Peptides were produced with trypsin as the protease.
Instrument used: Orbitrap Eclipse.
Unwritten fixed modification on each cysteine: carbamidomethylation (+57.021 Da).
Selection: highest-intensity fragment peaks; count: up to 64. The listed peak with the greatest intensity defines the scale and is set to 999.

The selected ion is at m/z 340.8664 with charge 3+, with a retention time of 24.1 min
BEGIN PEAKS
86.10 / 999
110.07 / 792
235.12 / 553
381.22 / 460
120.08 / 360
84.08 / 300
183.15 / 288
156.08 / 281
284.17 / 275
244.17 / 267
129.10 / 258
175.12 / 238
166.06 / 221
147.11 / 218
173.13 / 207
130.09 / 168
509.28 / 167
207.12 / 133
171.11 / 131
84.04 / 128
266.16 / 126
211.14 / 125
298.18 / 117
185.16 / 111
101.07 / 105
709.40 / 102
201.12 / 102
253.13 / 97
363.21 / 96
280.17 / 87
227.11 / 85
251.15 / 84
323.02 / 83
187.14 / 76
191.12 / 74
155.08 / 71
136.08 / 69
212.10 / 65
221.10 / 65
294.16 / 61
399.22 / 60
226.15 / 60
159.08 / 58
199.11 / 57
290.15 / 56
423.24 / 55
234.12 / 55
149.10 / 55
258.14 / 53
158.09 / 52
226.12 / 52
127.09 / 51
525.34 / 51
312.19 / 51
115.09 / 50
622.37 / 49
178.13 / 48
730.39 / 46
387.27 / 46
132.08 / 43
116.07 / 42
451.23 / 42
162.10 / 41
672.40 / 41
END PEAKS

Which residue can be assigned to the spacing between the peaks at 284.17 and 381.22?
The observed gap, 97.05, agrees with the residue mass of proline (P), 97.05.

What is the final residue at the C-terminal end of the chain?
The residue is lysine (K).

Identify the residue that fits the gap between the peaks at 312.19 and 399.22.
Taking the difference yields 87.03, in agreement with serine (S), residue mass 87.03.

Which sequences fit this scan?
  TPLSLGAPHK: 99%

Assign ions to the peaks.
86.10 (imm L/I), 110.07 (imm H), 381.22 (y3), 84.08 (imm K-NH3), 284.17 (y2), 129.10 (y1-H2O), 147.11 (y1), 130.09 (y1-NH3), 509.28 (y5), 171.11 (a2), 266.16 (y2-H2O), 298.18 (internal-PLS), 709.40 (y7), 363.21 (y3-H2O), 280.17 (internal-PLS-H2O), 191.12 (y3²⁺), 399.22 (b4), 199.11 (b2), 258.14 (internal-SLG), 226.12 (internal-GAP), 312.19 (b3), 622.37 (y6)

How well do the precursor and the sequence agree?
The m/z calculates to 340.8661, so the error is +1.0 ppm.

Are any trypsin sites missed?
Missed sites: 0.